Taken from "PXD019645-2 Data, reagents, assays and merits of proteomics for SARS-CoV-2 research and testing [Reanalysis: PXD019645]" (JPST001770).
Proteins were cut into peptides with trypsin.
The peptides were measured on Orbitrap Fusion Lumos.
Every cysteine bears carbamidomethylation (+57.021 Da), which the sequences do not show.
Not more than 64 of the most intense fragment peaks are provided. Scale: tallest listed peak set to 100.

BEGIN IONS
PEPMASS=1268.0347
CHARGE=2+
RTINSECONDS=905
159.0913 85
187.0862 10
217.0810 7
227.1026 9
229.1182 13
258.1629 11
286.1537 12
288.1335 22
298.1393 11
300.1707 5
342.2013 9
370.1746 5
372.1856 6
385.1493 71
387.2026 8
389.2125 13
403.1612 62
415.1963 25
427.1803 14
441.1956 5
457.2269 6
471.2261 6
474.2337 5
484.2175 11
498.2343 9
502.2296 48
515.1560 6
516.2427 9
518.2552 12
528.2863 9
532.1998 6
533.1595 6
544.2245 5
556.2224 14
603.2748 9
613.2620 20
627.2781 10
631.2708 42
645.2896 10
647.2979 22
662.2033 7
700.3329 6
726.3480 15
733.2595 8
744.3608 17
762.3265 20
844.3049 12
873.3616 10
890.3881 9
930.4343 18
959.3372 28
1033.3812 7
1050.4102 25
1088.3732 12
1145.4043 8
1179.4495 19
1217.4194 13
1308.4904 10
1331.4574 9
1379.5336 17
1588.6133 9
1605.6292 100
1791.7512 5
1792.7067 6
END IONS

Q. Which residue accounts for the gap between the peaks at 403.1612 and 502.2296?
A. Observed 99.0684, residue mass 99.0684, matched to valine (V).

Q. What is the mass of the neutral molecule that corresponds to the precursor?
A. Subtract 1.00728 from the m/z and multiply the result by 2: 2534.055 Da.

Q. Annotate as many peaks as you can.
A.
159.0913  immonium W
217.0810  b2
227.1026  int. PE
229.1182  int. VE
286.1537  int. WV
288.1335  int. TW
298.1393  int. PEA
300.1707  int. LW
342.2013  int. VEL
372.1856  y3-NH3
385.1493  b3-H2O
387.2026  int. TWV
389.2125  y3
403.1612  b3
415.1963  int. WVE
427.1803  int. PEAE
474.2337  a4
484.2175  b4-H2O
502.2296  b4
516.2427  int. TWVE
518.2552  y4
556.2224  int. PEAEE
603.2748  a5
613.2620  b5-H2O
631.2708  b5
647.2979  y5
726.3480  b6-H2O
744.3608  b6
762.3265  y6
873.3616  y7-NH3
890.3881  y7
930.4343  b7
1033.3812  y8-NH3
1050.4102  y8
1179.4495  y9
1308.4904  y10
1379.5336  y11
1588.6133  y13-NH3
1605.6292  y13

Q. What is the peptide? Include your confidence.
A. DTWVELWPEAEECQDEENQK - confident

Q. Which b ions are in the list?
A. b2, b3, b4, b5, b6 and b7.

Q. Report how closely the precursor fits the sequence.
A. The deviation from the calculated m/z of 1268.0345 is +0.2 ppm.

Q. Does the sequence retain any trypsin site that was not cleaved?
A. None were missed.

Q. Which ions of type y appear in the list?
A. y3, y4, y5, y6, y7, y8, y9, y10, y11 and y13.